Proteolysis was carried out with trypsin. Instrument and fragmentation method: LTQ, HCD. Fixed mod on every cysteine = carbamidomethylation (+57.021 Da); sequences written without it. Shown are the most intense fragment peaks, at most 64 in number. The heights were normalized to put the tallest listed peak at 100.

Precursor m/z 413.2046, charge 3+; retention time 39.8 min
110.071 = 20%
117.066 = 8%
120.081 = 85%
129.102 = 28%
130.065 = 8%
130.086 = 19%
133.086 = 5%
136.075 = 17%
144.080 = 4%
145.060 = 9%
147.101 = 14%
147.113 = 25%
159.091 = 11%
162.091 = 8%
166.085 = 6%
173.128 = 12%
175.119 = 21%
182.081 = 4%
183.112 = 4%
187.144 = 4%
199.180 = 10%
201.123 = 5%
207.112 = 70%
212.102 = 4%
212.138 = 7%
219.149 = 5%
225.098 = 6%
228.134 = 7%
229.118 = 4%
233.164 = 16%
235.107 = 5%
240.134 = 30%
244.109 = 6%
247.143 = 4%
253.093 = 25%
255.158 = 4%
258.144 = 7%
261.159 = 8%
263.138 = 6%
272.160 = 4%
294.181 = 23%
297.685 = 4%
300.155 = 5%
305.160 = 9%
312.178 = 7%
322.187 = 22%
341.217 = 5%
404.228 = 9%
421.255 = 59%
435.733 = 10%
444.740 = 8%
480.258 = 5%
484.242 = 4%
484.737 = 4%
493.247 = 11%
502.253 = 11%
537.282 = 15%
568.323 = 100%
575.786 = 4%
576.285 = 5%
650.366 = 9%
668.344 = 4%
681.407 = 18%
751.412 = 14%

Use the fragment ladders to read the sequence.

Precursor record: m/z 413.2046 | charge 3+ | neutral mass 1236.592 Da.

The y series is read from the C-terminus and starts from water plus a proton (19.018):
y1 147.113: +128.095 = K
y2 294.181: +147.068 = F
y3 480.258: +186.077 = W
y4 537.282: +57.024 = G
y5 650.366: +113.084 = L/I
y6 751.412: +101.046 = T
Last y ion to MH+: 486.19 = an unresolved gap

So far the sequence reads <gap 486.19>TLGWFK, with masses in place of the unread parts. Each L may be isoleucine.

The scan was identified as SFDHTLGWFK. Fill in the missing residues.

The gap of 486.19 is SFDH, calculated 486.186.
The whole peptide comes to 1236.593 Da, against 1236.592 measured.

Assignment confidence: 0.99
Assignments: immonium F = 120.08, a2 = 207.11, y1-H2O = 129.10, y1 = 147.11, y2 = 294.18, immonium H = 110.07, y1-NH3 = 130.09, y4 = 537.28, y6 = 751.41, y8-H2O 2+ = 493.25, y8 2+ = 502.25, immonium W = 159.09, y7-H2O 2+ = 435.73, y5 = 650.37, y7 2+ = 444.74, y3 = 480.26, y9 2+ isotope = 576.29, b2 = 235.11, int(TLG) = 272.16, y9 2+ = 575.79